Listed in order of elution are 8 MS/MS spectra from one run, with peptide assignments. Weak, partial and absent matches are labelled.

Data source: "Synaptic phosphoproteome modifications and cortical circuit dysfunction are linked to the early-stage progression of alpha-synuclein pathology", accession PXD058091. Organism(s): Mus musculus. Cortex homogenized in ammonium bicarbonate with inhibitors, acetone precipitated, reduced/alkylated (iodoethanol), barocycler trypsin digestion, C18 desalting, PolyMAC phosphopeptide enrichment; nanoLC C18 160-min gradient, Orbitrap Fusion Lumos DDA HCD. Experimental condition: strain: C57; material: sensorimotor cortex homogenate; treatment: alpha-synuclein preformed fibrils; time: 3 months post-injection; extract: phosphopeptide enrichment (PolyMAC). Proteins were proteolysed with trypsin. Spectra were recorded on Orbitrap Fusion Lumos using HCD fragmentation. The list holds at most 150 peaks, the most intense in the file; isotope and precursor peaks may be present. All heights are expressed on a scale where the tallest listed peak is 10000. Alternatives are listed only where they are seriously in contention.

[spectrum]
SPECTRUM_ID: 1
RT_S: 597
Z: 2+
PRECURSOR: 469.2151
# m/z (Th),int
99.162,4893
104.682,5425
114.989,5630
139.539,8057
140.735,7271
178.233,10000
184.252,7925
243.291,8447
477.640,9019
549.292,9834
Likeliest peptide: EDGSGFPTK
Reliability: 45%
Close rivals: anything else [55%]
Assignments: [(549.292, "y5+")]

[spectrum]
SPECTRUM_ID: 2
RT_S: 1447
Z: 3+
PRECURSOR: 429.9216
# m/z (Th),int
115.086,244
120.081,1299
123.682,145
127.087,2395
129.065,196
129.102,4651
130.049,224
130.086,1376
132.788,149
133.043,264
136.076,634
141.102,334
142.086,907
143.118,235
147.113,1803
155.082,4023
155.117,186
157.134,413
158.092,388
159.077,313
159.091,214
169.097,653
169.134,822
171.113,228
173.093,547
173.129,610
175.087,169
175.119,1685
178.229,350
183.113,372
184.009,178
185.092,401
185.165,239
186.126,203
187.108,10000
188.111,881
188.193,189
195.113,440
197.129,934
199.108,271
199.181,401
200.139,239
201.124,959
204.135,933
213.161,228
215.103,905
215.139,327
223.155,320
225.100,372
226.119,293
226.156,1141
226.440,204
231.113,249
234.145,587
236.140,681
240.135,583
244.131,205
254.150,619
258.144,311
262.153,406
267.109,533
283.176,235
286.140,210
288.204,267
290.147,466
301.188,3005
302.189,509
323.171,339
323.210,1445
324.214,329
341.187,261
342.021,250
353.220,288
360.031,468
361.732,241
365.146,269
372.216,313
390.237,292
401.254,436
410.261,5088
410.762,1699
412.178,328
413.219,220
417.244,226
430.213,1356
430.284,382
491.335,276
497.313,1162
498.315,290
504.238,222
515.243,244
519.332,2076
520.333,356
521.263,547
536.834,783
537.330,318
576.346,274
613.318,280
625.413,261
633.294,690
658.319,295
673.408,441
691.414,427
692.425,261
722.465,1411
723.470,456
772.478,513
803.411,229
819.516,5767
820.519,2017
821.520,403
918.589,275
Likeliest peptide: unassigned

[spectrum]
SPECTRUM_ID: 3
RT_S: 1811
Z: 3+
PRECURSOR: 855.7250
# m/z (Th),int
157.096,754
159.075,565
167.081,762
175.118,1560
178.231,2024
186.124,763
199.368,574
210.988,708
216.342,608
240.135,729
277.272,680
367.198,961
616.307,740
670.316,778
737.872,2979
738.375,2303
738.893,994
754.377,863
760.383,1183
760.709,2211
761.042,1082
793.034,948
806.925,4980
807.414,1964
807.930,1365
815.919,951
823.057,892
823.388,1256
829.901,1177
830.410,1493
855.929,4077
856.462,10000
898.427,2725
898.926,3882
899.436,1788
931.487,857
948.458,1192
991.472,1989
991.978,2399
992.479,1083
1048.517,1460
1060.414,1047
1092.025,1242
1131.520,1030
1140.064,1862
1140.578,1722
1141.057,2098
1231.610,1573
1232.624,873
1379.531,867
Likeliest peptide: unassigned

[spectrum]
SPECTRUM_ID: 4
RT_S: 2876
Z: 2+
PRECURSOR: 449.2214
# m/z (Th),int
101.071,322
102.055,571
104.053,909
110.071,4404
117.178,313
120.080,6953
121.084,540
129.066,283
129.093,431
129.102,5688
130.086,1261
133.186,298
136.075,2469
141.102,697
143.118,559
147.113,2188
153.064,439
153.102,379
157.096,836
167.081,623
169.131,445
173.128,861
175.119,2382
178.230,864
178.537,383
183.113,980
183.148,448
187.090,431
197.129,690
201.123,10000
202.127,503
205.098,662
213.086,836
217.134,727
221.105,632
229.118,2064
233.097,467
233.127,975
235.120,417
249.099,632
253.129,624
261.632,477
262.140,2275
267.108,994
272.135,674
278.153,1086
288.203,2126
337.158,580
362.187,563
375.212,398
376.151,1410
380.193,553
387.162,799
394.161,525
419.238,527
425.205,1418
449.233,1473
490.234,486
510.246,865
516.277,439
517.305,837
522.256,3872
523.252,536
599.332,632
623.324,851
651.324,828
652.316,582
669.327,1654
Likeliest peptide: DLFPYDK
Reliability: 85%
Close rivals: anything else [15%]
Assignments: [(120.080, "immonium F"), (121.084, "immonium F 13C"), (129.102, "y1-H2O+"), (130.086, "y1-NH3+"), (136.075, "immonium Y"), (147.113, "y1+"), (201.123, "a2+"), (202.127, "a2+ 13C"), (229.118, "b2+"), (261.632, "y4++"), (262.140, "y2+"), (376.151, "internal PYD"), (425.205, "y3+"), (522.256, "y4+"), (669.327, "y5+")]

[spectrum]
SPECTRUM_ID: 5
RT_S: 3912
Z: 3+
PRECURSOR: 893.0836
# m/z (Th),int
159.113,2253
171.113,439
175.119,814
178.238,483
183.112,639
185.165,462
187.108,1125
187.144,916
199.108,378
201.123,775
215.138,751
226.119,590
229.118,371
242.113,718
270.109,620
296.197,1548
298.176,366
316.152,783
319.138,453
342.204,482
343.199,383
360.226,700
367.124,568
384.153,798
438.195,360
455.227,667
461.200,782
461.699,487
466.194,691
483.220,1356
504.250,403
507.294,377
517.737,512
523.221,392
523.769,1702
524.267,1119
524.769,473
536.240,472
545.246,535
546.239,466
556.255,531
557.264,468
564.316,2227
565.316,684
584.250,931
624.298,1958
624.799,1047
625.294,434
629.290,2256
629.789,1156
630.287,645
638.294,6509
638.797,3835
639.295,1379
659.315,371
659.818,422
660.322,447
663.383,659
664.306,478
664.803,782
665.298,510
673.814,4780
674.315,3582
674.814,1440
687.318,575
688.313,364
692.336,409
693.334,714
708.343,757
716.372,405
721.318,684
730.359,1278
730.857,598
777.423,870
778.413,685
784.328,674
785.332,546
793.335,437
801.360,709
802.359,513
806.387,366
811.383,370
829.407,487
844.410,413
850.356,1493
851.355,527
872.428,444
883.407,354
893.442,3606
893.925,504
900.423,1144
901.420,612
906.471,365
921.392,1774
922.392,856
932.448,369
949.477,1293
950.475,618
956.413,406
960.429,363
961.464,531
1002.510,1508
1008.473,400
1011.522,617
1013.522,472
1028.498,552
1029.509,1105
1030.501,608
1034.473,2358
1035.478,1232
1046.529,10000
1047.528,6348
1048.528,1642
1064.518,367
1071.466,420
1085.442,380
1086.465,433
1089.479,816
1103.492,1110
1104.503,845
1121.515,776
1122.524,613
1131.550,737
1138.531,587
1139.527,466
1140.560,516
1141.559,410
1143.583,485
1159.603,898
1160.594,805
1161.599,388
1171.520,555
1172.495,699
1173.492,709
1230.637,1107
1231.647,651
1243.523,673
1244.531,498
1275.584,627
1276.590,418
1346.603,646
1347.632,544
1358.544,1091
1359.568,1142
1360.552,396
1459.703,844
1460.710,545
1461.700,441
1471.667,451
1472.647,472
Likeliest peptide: no reliable match

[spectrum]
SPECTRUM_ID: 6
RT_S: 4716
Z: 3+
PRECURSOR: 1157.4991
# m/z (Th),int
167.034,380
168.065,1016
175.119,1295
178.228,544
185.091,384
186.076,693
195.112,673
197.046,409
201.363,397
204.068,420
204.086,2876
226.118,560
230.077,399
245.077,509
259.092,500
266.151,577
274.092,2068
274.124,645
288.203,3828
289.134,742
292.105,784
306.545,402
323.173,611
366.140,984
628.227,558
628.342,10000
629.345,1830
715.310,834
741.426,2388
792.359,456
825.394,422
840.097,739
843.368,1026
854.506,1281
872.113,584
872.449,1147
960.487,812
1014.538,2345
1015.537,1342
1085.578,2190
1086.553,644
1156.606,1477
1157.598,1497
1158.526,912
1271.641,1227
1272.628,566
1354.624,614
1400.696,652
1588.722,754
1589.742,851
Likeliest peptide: no peptide assigned

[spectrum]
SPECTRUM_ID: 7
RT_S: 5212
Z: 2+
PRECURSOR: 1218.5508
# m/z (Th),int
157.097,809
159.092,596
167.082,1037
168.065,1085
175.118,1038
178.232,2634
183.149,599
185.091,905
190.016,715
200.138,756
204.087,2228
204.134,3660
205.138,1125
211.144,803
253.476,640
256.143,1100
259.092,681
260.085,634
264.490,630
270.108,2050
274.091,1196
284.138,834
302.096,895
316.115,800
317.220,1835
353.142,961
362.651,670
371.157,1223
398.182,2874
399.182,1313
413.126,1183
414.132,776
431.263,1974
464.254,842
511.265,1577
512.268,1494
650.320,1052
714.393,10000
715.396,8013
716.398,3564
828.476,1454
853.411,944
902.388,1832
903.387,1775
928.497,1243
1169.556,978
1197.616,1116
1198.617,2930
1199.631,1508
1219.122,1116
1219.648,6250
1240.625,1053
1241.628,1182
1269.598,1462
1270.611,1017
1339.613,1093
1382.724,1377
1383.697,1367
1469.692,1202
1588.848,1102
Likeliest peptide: no reliable match

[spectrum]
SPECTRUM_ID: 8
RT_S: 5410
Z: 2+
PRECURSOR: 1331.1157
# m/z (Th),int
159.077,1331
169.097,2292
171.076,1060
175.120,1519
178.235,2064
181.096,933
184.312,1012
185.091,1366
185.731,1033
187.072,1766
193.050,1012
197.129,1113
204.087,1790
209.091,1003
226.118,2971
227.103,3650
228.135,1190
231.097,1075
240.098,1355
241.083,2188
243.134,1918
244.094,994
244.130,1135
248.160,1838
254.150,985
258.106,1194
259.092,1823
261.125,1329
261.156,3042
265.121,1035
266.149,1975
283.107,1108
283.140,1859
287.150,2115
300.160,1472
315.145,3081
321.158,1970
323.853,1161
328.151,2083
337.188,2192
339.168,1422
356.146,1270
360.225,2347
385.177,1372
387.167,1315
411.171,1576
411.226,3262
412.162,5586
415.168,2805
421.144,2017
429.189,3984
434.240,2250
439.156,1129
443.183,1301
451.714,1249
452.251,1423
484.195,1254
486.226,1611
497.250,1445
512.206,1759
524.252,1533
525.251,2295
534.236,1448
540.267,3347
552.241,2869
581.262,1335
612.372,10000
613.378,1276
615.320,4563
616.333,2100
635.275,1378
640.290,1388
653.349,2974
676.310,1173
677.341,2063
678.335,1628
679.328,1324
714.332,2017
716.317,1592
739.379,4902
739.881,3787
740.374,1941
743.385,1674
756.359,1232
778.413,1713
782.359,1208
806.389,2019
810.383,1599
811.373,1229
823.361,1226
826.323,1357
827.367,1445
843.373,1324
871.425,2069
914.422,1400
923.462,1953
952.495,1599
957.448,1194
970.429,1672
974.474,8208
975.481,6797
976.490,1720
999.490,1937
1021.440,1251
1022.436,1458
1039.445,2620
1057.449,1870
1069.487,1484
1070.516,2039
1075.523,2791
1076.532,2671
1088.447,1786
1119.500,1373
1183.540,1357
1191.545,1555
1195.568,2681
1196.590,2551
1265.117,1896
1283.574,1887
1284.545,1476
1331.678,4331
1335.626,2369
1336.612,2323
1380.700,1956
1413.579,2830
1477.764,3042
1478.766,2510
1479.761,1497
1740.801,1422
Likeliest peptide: QWNLTS[Phospho]PSEETLNEGEILEYTK
Reliability: 45%
Close rivals: QWNLTSPSEET[Phospho]LNEGEILEYTK [20%]; QWNLTSPS[Phospho]EETLNEGEILEYTK [10%]; QWNLT[Phospho]SPSEETLNEGEILEYTK [10%]
Assignments (first sequence): [(248.160, "y2+"), (287.150, "a2+"), (315.145, "b2+"), (411.171, "b3-H2O+"), (411.226, "y3+"), (412.162, "b3-NH3+"), (429.189, "b3+"), (524.252, "b4-H2O+"), (525.251, "b4-NH3+"), (540.267, "y4+"), (653.349, "y5+"), (952.495, "y8+"), (1195.568, "y10+")]